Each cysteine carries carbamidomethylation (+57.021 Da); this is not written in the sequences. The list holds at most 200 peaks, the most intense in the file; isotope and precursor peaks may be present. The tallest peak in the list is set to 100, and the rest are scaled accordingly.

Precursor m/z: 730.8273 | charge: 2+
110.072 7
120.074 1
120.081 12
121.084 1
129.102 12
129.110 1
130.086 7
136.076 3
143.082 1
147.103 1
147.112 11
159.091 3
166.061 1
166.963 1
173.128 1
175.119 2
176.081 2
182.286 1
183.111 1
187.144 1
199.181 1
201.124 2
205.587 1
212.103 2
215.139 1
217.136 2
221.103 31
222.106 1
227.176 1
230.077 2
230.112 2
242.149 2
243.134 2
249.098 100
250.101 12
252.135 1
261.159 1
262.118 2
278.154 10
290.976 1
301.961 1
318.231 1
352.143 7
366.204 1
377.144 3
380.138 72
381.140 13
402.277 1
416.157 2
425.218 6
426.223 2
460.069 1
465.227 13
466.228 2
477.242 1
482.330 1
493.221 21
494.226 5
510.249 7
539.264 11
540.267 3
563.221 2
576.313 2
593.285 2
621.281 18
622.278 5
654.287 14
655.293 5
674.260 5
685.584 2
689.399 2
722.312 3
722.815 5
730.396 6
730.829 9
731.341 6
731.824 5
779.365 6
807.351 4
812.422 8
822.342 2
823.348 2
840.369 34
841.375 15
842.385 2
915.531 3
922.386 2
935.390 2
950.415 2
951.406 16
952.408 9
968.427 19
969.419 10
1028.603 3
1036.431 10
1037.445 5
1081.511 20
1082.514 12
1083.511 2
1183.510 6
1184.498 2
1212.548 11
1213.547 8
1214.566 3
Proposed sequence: (-17.03)-QHMLQWDNFMK - 0.99
Elemental formula: C66H93N17O17S2
Calculated mass: 1459.6377 Da
Matched intensity: 83%
Bond coverage: 9 of 10
Protein: Biogenesis of lysosome-related organelles complex 1 subunit 5 (BLOC1S5, Q8TDH9)
Residues: 140-150
Stretches of unproven order: Q1-H2
Fragment annotation: 147.11 y(1); 278.15 y(2); 425.22 y(3); 539.26 y(4); 654.29 y(5); 840.37 y(6); 968.43 y(7); 1081.51 y(8); 1212.55 y(9); 249.10 b(2); 380.14 b(3); 493.22 b(4); 621.28 b(5); 807.35 b(6); 922.39 b(7); 1036.43 b(8); 129.10 y(1)-H2O; 130.09 y(1)-NH3; 823.35 y(6)-NH3; 950.42 y(7)-H2O; 951.41 y(7)-NH3; 221.10 a(2); 352.14 a(3); 465.23 a(4); 593.29 a(5); 779.37 a(6); 722.31 p-NH3++; 730.83 p++; 230.08 DN internal; 242.15 LQ internal; 262.12 NF internal; 377.14 DNF internal; 416.16 WDN internal; 510.25 HMLQ internal; 563.22 WDNF internal; 110.07 H immonium; 120.08 F immonium; 159.09 W immonium; 121.08 F immonium M+1; 222.11 a(2) M+1; 250.10 b(2) M+1; 381.14 b(3) M+1; 426.22 y(3) M+1; 466.23 a(4) M+1; 494.23 b(4) M+1; 540.27 y(4) M+1; 655.29 y(5) M+1; 841.38 y(6) M+1; 842.39 y(6) M+2; 952.41 y(7)-NH3 M+1; 1082.51 y(8) M+1; 1083.51 y(8) M+2; 1213.55 y(9) M+1

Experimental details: The specimen is from Homo sapiens. Digestion was done with trypsin. Ion dissociation was performed by HCD.